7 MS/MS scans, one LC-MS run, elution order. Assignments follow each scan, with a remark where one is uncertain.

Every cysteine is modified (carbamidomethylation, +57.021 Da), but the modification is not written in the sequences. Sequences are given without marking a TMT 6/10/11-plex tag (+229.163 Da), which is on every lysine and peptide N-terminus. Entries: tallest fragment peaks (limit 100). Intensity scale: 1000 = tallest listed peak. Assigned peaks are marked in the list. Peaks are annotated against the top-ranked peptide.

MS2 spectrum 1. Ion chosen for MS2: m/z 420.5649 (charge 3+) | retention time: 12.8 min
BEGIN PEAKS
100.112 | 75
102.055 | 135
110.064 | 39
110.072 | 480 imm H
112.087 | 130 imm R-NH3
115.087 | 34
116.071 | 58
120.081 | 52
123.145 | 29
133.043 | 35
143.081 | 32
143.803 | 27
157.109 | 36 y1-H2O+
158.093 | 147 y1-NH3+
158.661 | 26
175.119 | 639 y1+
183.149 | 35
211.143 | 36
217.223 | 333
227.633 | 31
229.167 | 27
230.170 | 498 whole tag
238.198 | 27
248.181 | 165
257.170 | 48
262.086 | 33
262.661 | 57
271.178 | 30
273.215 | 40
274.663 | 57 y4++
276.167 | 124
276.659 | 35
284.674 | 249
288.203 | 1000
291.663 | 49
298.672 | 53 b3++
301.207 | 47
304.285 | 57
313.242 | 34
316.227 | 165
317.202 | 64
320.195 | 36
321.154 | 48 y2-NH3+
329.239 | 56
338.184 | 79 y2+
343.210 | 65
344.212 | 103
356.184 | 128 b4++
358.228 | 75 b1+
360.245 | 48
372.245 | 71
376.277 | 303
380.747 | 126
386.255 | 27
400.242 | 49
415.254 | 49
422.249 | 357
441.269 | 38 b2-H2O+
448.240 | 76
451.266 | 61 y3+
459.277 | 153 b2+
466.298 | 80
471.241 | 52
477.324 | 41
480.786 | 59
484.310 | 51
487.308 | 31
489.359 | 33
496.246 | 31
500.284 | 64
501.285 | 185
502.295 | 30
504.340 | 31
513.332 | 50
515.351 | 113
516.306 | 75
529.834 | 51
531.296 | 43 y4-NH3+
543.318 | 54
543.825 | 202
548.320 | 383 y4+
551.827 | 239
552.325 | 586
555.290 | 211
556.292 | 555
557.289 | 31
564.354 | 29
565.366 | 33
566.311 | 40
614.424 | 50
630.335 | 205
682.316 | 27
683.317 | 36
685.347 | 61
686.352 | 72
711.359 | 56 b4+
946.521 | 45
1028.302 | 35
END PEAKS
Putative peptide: QTHDPIYR via the M+1 peak
Match probability: 0.99
Elemental formula: C53[13C]4H88N15[15N]O16
Monoisotopic mass: 1257.6669 Da

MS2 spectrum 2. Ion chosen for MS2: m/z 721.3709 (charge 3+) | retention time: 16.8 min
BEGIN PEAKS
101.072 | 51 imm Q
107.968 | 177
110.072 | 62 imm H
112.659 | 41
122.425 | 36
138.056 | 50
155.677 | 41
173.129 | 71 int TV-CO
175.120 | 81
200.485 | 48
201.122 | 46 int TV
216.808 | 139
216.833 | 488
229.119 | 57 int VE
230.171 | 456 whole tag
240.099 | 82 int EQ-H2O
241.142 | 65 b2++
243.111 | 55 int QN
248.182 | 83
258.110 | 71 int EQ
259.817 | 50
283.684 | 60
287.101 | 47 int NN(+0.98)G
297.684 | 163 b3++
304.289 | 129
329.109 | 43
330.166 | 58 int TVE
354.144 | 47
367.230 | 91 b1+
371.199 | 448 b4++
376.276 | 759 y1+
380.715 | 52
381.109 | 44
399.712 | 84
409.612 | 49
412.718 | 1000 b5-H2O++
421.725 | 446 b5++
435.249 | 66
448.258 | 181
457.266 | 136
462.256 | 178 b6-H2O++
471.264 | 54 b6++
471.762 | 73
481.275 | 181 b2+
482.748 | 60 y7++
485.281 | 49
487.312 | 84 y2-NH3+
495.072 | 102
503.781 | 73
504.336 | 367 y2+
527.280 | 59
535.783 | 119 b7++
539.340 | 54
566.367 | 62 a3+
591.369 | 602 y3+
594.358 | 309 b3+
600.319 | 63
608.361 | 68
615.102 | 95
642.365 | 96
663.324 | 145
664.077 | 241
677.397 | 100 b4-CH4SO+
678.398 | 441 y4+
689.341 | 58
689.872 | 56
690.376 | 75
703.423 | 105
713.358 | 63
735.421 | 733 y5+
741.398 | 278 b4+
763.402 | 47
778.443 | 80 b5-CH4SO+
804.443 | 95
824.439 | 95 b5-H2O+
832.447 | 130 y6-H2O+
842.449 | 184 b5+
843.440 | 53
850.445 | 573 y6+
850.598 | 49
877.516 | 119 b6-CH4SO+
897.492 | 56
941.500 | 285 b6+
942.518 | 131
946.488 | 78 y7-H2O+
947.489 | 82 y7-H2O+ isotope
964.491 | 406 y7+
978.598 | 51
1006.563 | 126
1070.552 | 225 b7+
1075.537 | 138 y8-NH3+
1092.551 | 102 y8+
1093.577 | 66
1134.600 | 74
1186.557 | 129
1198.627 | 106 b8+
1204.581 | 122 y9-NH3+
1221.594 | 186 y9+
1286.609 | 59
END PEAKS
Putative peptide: HNLM(+15.99)TVEQNN(+0.98)GSSQK
Match probability: 0.98
Elemental formula: C83[13C]8H150N24[15N]2O32S
Monoisotopic mass: 2161.0839 Da

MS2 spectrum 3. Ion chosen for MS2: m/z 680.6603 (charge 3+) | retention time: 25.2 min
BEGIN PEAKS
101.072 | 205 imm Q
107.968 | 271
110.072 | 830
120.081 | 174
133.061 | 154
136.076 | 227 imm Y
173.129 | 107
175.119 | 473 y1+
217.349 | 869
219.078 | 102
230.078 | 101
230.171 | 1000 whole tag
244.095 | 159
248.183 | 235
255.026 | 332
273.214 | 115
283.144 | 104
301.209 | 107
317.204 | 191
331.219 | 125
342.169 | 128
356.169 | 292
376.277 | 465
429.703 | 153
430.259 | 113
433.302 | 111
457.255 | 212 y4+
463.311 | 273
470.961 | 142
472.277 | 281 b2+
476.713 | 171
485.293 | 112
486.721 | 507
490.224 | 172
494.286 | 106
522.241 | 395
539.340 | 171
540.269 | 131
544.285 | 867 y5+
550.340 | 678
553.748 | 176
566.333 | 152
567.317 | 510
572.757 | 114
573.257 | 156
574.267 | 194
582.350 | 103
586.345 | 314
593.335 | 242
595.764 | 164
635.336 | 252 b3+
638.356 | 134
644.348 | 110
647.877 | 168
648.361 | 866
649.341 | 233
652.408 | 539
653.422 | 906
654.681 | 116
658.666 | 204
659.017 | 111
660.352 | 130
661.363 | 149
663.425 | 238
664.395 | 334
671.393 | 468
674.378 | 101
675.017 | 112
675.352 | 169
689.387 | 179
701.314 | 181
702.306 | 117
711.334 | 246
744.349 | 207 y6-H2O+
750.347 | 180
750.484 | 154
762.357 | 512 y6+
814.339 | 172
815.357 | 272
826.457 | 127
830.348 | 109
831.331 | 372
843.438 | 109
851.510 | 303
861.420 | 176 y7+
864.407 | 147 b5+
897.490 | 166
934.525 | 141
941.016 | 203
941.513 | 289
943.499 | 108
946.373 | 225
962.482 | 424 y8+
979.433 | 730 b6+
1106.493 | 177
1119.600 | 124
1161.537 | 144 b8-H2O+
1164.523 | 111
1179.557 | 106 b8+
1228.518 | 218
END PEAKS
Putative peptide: NQYDNDVTVW(+31.99)SPQGR
Match probability: 0.90
Elemental formula: C84[13C]4H131N24[15N]O31
Monoisotopic mass: 2038.9547 Da

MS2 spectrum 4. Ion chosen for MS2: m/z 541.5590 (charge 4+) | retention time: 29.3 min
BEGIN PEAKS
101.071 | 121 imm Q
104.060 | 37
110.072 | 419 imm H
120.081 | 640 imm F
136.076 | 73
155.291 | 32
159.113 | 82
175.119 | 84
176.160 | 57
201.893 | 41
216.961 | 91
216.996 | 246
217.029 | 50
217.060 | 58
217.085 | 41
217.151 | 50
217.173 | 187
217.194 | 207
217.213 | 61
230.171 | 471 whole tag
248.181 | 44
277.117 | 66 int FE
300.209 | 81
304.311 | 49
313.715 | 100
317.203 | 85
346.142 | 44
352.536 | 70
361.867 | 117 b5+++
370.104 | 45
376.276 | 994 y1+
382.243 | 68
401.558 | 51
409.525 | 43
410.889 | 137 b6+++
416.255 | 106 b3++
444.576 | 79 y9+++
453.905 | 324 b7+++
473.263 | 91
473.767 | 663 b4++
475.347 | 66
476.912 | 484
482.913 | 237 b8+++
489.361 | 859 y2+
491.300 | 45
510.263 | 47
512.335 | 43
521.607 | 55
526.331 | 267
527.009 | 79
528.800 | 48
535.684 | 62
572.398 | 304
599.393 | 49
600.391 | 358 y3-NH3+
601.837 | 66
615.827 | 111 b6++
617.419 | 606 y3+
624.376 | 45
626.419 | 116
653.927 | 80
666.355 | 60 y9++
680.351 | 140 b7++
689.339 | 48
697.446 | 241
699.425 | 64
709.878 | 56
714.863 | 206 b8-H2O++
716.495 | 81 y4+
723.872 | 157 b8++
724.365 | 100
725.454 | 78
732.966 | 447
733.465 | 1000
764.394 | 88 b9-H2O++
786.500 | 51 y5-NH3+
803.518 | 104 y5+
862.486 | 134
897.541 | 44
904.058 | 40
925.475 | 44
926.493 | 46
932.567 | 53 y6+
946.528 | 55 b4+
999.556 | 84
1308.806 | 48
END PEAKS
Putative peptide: EKDDHFESVQLK via the M+1 peak
Match probability: 0.99
Elemental formula: C88[13C]12H159N20[15N]3O29
Monoisotopic mass: 2161.1988 Da

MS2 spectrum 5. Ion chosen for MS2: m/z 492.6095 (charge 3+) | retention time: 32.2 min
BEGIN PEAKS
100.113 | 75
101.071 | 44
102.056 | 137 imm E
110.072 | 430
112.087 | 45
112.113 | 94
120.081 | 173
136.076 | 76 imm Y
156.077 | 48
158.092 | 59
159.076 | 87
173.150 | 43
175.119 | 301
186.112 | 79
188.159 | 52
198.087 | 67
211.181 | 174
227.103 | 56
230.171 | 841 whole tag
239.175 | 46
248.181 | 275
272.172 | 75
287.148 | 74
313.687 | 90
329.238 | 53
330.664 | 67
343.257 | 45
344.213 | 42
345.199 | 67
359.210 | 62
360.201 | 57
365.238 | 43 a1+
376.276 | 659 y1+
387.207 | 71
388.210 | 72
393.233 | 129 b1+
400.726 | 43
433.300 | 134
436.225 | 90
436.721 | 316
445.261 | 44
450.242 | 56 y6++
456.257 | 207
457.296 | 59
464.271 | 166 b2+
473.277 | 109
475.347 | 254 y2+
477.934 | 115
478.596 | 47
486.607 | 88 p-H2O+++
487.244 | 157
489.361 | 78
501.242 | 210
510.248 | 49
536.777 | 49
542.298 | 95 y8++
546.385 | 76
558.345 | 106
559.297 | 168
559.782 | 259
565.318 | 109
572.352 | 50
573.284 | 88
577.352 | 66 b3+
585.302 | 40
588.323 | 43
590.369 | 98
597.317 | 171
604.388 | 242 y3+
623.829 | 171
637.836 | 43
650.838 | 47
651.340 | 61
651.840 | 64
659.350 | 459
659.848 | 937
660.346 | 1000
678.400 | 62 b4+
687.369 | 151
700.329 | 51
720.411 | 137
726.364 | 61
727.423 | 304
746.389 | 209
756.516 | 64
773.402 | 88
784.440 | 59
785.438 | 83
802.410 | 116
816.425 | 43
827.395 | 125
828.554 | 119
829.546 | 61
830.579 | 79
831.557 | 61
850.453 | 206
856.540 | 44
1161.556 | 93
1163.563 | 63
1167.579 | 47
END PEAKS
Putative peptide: YALTGDEVK, carrying a sodium ion in place of a proton (+21.982 Da) at an undetermined site
Match probability: 0.40
Alternatives: other - 0.60

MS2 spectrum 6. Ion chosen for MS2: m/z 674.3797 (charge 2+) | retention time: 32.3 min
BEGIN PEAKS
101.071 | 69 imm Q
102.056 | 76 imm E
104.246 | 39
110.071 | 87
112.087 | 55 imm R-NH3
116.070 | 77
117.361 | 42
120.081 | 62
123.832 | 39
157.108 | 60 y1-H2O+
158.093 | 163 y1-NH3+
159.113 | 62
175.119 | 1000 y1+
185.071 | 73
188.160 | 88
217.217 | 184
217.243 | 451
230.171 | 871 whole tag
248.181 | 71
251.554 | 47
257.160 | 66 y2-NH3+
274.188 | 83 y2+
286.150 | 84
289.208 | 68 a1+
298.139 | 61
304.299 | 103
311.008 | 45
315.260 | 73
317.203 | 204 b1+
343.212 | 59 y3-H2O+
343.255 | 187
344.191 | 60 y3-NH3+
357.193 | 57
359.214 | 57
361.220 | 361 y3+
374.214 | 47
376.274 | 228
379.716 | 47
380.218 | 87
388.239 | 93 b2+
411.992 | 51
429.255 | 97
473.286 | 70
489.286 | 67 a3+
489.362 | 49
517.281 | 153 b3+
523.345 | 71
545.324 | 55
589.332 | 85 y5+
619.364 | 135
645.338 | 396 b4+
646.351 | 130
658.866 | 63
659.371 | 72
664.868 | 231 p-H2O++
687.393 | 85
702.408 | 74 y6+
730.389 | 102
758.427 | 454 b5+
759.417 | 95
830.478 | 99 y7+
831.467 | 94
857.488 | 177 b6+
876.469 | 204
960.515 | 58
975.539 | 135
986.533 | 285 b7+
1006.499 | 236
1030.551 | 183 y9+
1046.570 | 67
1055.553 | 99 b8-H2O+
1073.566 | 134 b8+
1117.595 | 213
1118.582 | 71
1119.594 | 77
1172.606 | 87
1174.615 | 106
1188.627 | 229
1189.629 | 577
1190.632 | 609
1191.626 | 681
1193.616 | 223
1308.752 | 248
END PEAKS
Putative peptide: SAEQIVESVR via the M+1 peak
Match probability: 0.99
Elemental formula: C54[13C]4H100N15[15N]O20
Monoisotopic mass: 1345.7404 Da

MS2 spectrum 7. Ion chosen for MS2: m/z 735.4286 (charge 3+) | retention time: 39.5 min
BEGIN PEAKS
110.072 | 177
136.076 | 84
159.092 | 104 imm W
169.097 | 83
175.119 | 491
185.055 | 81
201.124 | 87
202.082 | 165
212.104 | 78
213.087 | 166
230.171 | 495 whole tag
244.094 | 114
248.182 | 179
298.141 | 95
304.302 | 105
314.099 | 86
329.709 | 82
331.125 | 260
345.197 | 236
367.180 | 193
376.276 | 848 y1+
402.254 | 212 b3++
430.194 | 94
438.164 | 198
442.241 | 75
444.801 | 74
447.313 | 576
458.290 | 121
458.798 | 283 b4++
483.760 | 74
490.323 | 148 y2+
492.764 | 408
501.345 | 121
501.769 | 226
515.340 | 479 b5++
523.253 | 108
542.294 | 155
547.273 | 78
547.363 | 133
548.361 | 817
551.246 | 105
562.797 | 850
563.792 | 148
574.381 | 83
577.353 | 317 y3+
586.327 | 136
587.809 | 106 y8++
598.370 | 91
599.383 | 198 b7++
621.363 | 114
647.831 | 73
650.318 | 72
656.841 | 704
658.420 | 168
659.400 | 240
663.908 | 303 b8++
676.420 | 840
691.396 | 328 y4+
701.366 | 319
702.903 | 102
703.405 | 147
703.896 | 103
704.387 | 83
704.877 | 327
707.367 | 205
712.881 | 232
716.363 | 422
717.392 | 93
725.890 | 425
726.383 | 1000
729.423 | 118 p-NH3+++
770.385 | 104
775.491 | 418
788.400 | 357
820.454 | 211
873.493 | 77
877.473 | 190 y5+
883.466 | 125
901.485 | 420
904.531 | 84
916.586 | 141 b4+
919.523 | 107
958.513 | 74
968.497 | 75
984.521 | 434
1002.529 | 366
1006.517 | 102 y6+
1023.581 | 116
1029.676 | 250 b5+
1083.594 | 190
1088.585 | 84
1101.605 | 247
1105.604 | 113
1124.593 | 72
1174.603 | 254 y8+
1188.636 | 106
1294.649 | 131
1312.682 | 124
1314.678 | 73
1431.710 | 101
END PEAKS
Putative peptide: KSELLPAEWNSNK via the M+1 peak
Match probability: 0.99
Elemental formula: C91[13C]12H166N21[15N]3O28
Monoisotopic mass: 2202.2617 Da

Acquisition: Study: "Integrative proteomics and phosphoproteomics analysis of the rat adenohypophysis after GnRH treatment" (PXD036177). Species: Rattus norvegicus. The peptides come from proteins digested with trypsin. How were the spectra acquired? On Q Exactive HF, using HCD.